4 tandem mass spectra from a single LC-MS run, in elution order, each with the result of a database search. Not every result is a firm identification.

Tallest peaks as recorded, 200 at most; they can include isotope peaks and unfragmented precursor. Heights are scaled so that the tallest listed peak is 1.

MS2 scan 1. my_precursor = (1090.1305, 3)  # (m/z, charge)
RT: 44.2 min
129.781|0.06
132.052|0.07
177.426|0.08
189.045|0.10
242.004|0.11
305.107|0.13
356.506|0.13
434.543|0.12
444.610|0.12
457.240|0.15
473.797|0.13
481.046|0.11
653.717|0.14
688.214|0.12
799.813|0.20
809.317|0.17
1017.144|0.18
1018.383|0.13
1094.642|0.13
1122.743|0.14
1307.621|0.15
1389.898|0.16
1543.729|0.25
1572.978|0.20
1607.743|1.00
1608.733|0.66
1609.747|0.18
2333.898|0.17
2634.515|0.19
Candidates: no peptide assigned

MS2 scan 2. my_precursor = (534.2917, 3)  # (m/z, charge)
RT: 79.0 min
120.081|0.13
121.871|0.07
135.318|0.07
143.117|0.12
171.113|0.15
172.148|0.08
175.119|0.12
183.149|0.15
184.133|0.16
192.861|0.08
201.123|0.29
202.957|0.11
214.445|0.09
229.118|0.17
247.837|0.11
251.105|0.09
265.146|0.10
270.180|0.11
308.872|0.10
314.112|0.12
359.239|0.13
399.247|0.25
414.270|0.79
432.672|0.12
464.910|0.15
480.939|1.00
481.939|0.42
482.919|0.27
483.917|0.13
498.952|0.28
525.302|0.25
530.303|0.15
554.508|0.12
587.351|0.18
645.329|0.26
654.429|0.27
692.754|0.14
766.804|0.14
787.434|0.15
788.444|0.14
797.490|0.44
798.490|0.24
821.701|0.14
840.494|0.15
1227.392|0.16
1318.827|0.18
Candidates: unassigned

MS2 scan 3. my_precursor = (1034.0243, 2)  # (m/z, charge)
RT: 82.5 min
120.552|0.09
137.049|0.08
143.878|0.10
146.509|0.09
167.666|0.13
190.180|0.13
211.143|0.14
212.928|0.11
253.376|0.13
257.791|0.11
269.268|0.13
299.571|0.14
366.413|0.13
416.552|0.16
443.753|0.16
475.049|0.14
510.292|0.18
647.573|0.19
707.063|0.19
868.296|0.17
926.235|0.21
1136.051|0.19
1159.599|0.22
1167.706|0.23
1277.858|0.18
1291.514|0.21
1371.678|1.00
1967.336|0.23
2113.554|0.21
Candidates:
* LPVEAWPDGVSLPETAETR | 60%
Fragment matches: 211.143 is b2 | 510.292 is b5 | 1159.599 is y11 | 1371.678 is y13

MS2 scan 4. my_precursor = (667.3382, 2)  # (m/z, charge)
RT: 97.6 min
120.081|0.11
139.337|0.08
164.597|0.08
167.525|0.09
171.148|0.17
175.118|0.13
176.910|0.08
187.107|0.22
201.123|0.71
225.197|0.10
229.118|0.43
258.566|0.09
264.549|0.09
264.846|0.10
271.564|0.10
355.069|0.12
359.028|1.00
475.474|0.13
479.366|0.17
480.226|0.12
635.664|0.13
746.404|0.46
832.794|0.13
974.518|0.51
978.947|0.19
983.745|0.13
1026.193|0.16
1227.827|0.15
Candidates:
* DLMDLTEDLLR | 80%
Fragment matches: 175.118 is y1 | 201.123 is a2 | 229.118 is b2 | 746.404 is y6 | 974.518 is y8

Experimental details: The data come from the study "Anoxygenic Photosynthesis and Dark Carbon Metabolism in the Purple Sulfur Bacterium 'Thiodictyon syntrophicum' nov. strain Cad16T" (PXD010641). In terms of species, the sample is from Candidatus Thiodictyon syntrophicum str. Cad16. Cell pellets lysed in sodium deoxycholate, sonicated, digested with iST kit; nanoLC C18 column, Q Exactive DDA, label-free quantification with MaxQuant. The sample: strain: Cad16T; genome: GCA_002813775.1; material: cells from in situ dialysis bag culture; medium: autotrophic Pfennig's medium II; setting: Lake Cadagno chemocline, in situ. The digesting enzyme was trypsin. Acquired on Q Exactive with HCD.